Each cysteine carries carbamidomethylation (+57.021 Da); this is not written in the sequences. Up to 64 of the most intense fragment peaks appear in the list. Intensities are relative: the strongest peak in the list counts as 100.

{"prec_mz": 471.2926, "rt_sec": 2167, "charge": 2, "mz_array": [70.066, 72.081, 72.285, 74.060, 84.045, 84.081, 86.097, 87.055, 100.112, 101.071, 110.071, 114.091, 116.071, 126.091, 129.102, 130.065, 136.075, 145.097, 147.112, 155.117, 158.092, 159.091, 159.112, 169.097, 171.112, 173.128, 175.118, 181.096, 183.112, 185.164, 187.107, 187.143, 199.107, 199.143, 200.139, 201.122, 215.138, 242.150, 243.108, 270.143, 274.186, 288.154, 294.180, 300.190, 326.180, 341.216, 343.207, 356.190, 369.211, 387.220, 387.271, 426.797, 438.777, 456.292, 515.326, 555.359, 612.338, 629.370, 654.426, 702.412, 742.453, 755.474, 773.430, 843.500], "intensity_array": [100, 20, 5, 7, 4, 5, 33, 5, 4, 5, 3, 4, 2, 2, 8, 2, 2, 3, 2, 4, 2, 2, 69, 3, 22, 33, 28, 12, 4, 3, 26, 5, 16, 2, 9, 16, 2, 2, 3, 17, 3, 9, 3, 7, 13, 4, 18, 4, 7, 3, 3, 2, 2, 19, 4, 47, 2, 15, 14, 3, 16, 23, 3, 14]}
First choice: SVTVVIPAR (confidence 0.99)
Formula: C42H76N12O12
Calculated mass: 940.5706 Da
Precursor mass error: +0.1 ppm
Share of listed intensity explained: 71%
Cleavages seen: 6 of 8
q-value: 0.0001
From protein: 3-deoxy-manno-octulosonate cytidylyltransferase (kdsB, A0A0K2GFS3)
Species: Nitrospira moscoviensis
Precursor neutral mass: 940.571 Da
Annotated peaks:
70.066,P immonium
159.112,a2
555.359,y5
173.128,internal VT-28
86.097,L/I immonium
175.118,y1
187.107,b2
755.474,y7
72.081,V immonium
456.292,y4
343.207,y3
270.143,b3-18
201.122,internal VT
654.426,y6
326.180,y3-17
288.154,b3
369.211,b4-18
74.060,T immonium
300.190,internal VTV
183.112,internal VT-18
387.220,b4
169.097,b2-18
199.143,internal VV
158.092,y1-17
Likely interfering peptide: PTINQLVR, 2+, precursor 470.78. Ions: b2 199.107, y2 274.186, y3 387.271, y4 515.326, y5 629.370, y6 742.453, y7 843.500

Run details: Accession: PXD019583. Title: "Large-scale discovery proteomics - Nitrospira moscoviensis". Species sampled: Nitrospira moscoviensis. Conditions of this sample: run type: fraction series; strain: M-1; genome: NZ_CP011801.1; material: cells; medium: NOB mineral salts medium with nitrite; setting: membrane bioreactor, steady state; extract: soluble protein fraction, high pH reversed-phase fractionated; fraction: high pH fraction 4. enzyme=trypsin. Acquired on Q Exactive.